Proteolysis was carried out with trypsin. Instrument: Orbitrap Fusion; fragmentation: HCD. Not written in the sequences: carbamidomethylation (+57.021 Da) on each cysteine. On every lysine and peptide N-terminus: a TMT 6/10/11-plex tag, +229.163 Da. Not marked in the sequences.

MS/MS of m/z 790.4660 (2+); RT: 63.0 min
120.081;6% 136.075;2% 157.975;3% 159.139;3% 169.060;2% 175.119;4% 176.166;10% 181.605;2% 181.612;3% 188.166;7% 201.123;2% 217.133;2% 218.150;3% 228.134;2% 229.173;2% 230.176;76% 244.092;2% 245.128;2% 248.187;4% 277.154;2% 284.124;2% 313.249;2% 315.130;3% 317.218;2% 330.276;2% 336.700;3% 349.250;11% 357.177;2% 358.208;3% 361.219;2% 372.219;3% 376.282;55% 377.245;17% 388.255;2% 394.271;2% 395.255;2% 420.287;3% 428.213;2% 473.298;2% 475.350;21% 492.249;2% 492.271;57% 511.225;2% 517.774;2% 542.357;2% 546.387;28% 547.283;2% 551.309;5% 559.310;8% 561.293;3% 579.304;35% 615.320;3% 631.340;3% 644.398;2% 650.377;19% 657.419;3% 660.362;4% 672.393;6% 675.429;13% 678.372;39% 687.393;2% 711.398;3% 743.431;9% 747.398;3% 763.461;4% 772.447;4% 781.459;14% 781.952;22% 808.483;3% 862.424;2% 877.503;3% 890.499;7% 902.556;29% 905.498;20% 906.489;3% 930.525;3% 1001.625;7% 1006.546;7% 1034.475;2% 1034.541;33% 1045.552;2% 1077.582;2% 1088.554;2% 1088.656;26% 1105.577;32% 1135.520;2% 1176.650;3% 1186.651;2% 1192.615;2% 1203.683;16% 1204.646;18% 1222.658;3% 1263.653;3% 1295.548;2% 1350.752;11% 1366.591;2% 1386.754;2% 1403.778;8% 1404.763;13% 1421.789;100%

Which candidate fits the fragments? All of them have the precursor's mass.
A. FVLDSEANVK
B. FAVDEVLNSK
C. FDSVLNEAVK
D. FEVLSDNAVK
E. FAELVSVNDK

C: FDSVLNEAVK. Per candidate, the matched b and y ions number 6 for A, 6 for B, 16 for C, 8 for D and 5 for E.

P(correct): 99%
Assigned peaks: 120.081 Imm-F | 228.134 LN internal | 244.092 NE internal | 315.130 NEA internal | 349.250 a1+ | 357.177 LNE internal | 376.282 y1+ | 377.245 b1+ | 428.213 LNEA internal | 475.350 y2+ | 492.271 b2+ | 546.387 y3+ | 551.309 a3+ | 561.293 b3-H2O+ | 579.304 b3+ | 650.377 a4+ | 657.419 y4-H2O+ | 660.362 b4-H2O+ | 675.429 y4+ | 678.372 b4+ | 772.447 y5-NH3+ | 781.459 parent-H2O++ | 781.952 parent-NH3++ | 877.503 a6+ | 902.556 y6+ | 905.498 b6+ | 1001.625 y7+ | 1006.546 a7+ | 1034.541 b7+ | 1077.582 a8+ | 1088.554 b8-NH3+ | 1088.656 y8+ | 1105.577 b8+ | 1176.650 a9+ | 1186.651 b9-H2O+ | 1203.683 y9+ | 1204.646 b9+